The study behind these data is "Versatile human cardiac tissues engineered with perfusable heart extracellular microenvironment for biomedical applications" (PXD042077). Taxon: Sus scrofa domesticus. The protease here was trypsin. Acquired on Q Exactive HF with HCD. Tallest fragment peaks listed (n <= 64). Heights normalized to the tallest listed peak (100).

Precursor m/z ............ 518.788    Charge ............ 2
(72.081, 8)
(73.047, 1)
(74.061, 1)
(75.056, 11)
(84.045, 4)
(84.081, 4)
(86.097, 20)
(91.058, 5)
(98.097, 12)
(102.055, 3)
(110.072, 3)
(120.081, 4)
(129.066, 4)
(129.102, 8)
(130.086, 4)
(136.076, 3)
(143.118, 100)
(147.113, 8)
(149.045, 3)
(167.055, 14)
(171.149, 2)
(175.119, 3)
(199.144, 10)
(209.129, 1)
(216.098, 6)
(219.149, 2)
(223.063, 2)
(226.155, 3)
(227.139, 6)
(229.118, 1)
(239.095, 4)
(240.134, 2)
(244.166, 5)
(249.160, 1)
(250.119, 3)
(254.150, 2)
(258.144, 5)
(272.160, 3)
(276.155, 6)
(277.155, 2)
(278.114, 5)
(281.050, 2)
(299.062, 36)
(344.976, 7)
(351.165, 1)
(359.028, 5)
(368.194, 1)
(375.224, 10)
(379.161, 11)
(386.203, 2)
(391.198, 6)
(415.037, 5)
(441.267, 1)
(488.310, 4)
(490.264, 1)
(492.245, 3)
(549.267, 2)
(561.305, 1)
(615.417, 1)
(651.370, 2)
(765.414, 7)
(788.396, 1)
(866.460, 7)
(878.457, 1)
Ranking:
- [Carbamidomethyl]-ITNYIVEK, probability 90%
Explained intensity: 64% | Observed mass: 1035.561 Da
Peak annotations:
ion	m/z
Imm-V	72.081
Imm-T	74.061
Imm-E-H2O	84.045
Imm-K-NH3	84.081
Imm-L/I	86.097
Imm-E	102.055
y1-H2O	129.102
y1-NH3	130.086
Imm-Y	136.076
a1	143.118
y1	147.113
internal TN	216.098
internal VE	229.118
a2	244.166
internal YI-CO	249.160
internal NY-CO	250.119
b2-H2O	254.150
y2-H2O	258.144
b2	272.160
y2	276.155
internal YI	277.155
internal NY	278.114
b3-H2O	368.194
y3	375.224
internal TNY	379.161
b3	386.203
internal NYI	391.198
y4	488.310
internal NYIV	490.264
internal TNYI	492.245
b4	549.267
y5	651.370
y6	765.414
y7	866.460